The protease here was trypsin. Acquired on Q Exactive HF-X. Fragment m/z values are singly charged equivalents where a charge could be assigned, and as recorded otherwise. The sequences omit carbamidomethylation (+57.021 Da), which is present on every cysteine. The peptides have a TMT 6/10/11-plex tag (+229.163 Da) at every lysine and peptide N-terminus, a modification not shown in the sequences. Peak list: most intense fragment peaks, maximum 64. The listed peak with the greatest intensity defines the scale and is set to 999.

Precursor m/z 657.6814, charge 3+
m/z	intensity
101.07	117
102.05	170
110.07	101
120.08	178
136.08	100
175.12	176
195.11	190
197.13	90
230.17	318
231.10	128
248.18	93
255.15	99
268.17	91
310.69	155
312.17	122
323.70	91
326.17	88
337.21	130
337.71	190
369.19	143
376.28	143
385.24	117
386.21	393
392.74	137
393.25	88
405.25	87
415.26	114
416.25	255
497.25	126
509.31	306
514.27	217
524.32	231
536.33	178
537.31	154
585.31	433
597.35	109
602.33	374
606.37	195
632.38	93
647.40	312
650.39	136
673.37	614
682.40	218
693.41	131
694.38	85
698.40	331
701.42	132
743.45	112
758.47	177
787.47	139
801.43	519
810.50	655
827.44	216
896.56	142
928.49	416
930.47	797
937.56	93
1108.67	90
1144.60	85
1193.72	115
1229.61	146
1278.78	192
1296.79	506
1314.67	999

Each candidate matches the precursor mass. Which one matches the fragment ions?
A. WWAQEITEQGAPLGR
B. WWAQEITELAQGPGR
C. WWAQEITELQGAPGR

B.

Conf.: confident, 99%
Fragment assignments:
b5	930.47
b3	673.37
b4	801.43
y6	585.31
y9	928.49
y4	386.21
b2	602.33
y7	698.40
tag ion	230.17
b1	416.25
y5	514.27
y8	827.44
y1	175.12
imm. E	102.05
y4-17	369.19
y5-17	497.25
y3-17	312.17
imm. Q	101.07
b7	1144.60